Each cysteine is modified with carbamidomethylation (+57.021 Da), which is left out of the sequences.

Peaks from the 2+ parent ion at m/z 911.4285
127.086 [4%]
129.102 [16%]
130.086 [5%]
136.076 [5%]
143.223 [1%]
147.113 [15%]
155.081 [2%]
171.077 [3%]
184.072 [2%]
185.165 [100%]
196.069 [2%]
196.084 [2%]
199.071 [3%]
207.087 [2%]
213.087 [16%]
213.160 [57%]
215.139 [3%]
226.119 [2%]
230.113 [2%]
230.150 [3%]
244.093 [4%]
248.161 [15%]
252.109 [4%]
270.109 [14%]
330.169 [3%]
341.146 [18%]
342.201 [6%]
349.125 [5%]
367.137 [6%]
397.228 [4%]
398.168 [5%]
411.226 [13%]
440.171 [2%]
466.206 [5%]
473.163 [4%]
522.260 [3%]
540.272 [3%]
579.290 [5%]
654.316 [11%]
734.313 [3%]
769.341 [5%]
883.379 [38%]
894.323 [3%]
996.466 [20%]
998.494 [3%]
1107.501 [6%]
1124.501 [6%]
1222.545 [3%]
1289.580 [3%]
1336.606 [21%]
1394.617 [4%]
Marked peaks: 127.086 (internal GP-CO), 129.102 (y(1)-H2O), 130.086 (y(1)-NH3), 136.076 (immonium Y), 147.113 (y(1)), 155.081 (internal GP), 185.165 (a(2)), 213.087 (internal PD), 213.160 (b(2)), 230.150 (y(2)-H2O), 244.093 (internal DQ), 248.161 (y(2)), 270.109 (internal GPD), 330.169 (internal IES), 341.146 (internal PDQ), 342.201 (b(3)), 398.168 (internal GPDQ), 411.226 (y(3)), 473.163 (internal NDNE), 522.260 (y(4)-H2O), 540.272 (y(4)), 654.316 (y(5)), 769.341 (y(6)), 883.379 (y(7)), 996.466 (y(8)), 1107.501 (y(9)-NH3), 1222.545 (y(10)-NH3), 1336.606 (y(11)), 1394.617 (b(13)-NH3)
Interpretation: VIESGPDQLNDNEYTK
ID confidence: very high, 99%
Modifications: none; Elemental formula: C77H120N20O31; Intensity explained: 85%; Backbone bonds with an ion: 11 of 15; Observed mass: 1820.842 Da; Residues the ladder does not order: V1-I2, S4-G5, P6-Q8

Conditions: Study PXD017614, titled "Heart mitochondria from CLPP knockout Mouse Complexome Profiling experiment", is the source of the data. The sample analysed here came from Mus musculus. The digesting enzyme was trypsin. Which instrument? Q Exactive. Where isotope peaks gave a fragment's charge, it was converted to its singly charged m/z.